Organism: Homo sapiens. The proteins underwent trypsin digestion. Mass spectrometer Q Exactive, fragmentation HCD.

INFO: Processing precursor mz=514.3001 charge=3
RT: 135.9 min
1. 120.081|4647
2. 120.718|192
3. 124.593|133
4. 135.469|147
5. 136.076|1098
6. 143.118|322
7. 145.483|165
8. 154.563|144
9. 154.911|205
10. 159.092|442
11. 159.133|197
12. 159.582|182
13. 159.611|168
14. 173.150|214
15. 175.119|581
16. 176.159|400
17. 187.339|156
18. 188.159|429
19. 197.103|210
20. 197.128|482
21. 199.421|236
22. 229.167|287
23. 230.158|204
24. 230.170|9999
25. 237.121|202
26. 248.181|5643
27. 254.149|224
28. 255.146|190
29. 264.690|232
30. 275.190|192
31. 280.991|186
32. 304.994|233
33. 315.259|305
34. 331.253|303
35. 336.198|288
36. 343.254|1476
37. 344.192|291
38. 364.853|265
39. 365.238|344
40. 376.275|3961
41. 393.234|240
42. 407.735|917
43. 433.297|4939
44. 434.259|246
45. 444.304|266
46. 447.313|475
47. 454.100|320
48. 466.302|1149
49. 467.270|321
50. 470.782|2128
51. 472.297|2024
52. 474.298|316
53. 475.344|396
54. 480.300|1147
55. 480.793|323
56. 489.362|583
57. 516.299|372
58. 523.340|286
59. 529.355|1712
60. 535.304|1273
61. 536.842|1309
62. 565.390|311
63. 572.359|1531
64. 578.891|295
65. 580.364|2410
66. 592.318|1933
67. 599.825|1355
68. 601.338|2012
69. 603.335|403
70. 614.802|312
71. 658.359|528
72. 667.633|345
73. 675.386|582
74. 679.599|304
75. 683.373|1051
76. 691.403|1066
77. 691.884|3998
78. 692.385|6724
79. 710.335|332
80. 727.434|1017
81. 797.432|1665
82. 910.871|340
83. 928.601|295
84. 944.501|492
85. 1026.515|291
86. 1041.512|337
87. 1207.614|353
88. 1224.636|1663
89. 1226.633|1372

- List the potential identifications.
  (tmt)-LEEGRFFGK(tmt)
Est. probability: 0.99
Lower-ranked matches: none found

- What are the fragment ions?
  cleaved tag 230.170
y2 433.297
imm F 120.081
y1 376.275
y3 580.364
y6²⁺ 470.782
b2 472.297
b3 601.338
b5-NH3 797.432
b1 343.254
y8²⁺ 599.825
y7²⁺ 535.304
y4 727.434
b5²⁺ 407.735
b4 658.359
b6-NH3 944.501
a1 315.259
a2 444.304

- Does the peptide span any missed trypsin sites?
  1; cleavage was missed after R5.

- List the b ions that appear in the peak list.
  b1, b2, b3, b4 and b5.

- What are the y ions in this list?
  y1, y2, y3, y4, y6, y7 and y8.

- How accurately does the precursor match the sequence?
  The theoretical value, m/z 514.3011, yields a relative error of -2.0 ppm.